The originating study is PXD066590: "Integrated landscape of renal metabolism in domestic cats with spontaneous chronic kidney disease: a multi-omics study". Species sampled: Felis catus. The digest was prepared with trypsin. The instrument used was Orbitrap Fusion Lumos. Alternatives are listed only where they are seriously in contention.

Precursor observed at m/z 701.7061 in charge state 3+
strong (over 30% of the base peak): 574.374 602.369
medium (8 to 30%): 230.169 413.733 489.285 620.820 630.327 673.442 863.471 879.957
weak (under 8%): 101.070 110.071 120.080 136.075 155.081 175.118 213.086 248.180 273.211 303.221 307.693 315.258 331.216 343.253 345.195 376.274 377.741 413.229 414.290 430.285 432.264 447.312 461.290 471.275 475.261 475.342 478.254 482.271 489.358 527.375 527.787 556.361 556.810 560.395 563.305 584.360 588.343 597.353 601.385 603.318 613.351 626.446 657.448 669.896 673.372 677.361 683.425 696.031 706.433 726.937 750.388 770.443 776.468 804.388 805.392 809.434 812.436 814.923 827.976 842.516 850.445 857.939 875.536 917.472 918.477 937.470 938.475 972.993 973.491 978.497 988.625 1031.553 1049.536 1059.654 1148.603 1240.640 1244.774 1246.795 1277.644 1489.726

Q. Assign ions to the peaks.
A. 620.82 = b9++ | 413.73 = b5++ | 879.96 = y15++ | 230.17 = whole tag | 863.47 = y7 | 677.36 = b10++ | 345.20 = b1 | 1277.64 = y11 | 1049.54 = y9 | 750.39 = y6 | 478.25 = b6++ | 175.12 = y1 | 938.48 = b6-NH3 | 597.35 = b3-NH3 | 603.32 = y5 | 814.92 = b12++ | 978.50 = y8 | 120.08 = imm(F) | 1148.60 = y10 | 475.26 = y4 | 307.69 = b3++ | 696.03 = parent-NH3+++ | 482.27 = LRPD internal | 809.43 = b5-NH3 | 850.45 = b13++ | 563.31 = b8++ | 527.79 = b7++ | 1489.73 = y13 | 101.07 = imm(Q) | 430.29 = a2 | 1240.64 = b9

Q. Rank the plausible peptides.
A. [TMT6plex]-DLRPDEVADLFQATQR (confidence 99%)

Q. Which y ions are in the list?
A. y1, y4, y5, y6, y7, y8, y9, y10, y11, y13 and y15.

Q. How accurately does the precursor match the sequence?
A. The calculated m/z comes out at 701.7059, for an error of +0.3 ppm.

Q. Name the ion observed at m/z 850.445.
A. Ion: b13++. m/z: 850.445. Corresponds to the first 13 residues (DLRPDEVADLFQA), charge 2+.